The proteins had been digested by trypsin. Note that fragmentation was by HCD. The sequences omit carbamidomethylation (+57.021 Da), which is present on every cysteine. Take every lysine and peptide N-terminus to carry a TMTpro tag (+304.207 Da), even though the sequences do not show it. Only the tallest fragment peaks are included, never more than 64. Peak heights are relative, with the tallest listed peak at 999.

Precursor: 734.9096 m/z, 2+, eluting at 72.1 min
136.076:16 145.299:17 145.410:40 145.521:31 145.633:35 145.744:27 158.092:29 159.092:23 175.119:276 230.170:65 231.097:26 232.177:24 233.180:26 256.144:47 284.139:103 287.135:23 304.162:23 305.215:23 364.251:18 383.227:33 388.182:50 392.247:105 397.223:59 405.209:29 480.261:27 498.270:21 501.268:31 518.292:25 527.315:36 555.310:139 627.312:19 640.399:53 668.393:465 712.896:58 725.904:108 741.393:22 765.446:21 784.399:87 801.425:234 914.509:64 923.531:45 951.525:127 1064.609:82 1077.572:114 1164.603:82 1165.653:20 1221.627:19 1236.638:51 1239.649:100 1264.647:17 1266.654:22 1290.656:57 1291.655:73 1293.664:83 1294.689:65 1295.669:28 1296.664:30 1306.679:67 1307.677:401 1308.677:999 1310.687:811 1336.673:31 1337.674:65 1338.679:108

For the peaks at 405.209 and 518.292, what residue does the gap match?
The gap comes to 113.083. The residue that fits is leucine or isoleucine (L/I), residue mass 113.084.

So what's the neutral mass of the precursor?
With 1.00728 as the proton mass, (m/z − 1.00728) × 2 = 1467.805 Da.

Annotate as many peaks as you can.
| m/z | ion |
|---|---|
| 668.393 | b3 |
| 175.119 | y1 |
| 801.425 | y6 |
| 555.310 | b2 |
| 951.525 | b5 |
| 1077.572 | y8 |
| 725.904 | parent-H2O^2+ |
| 392.247 | b1 |
| 784.399 | y6-NH3 |
| 1064.609 | b6 |
| 1294.689 | b8 |
| 914.509 | y7 |
| 397.223 | int(LPW) |
| 640.399 | a3 |
| 388.182 | y3-NH3 |
| 923.531 | a5 |
| 527.315 | a2 |
| 501.268 | y4-NH3 |
| 405.209 | y3 |
| 158.092 | y1-NH3 |
| 518.292 | y4 |
| 305.215 | intact tag |
| 159.092 | immonium W |
| 287.135 | y2-NH3 |
| 304.162 | y2 |
| 498.270 | int(PWLT) |
| 765.446 | b4 |
| 1165.653 | b7 |
| 627.312 | int(PWLTE) |
| 364.251 | a1 |
| 136.076 | immonium Y |

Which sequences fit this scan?
SYLPWLTER, 0.99

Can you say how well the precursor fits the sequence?
m/z (calc) = 734.9096; error = 0.0 ppm.